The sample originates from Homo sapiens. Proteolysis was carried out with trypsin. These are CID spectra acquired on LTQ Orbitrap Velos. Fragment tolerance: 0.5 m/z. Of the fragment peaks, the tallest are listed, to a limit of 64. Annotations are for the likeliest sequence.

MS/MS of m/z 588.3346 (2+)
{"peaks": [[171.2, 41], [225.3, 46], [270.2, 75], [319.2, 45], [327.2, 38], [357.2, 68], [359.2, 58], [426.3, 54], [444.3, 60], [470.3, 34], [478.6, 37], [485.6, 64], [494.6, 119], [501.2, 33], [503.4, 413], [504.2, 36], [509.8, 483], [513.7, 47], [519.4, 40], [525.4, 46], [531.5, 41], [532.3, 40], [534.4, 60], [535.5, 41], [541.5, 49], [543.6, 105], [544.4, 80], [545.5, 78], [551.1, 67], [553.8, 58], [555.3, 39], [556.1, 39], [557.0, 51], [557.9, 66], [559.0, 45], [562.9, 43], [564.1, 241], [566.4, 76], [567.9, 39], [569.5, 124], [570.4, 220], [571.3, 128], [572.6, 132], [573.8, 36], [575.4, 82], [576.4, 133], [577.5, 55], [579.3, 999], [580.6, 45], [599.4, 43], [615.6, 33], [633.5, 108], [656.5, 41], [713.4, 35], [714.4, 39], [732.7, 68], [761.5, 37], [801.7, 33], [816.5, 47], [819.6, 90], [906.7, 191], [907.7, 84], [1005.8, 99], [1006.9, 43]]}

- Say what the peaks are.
  y3 (319.2) | y5 (519.4) | y6 (633.5) | y7 (732.7) | y8 (819.6) | y9 (906.7) | y10 (1005.8) | y10²⁺ (503.4) | b2 (171.2) | b5 (444.3) | b6 (543.6) | y6-H2O (615.6) | y8-H2O (801.7) | y10-H2O²⁺ (494.6) | b5-H2O (426.3) | b6-H2O (525.4) | parent-H2O²⁺ (579.3) | y9+i (907.7) | y10+i (1006.9)

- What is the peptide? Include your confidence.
  - AVVSSVNTVATK 0.99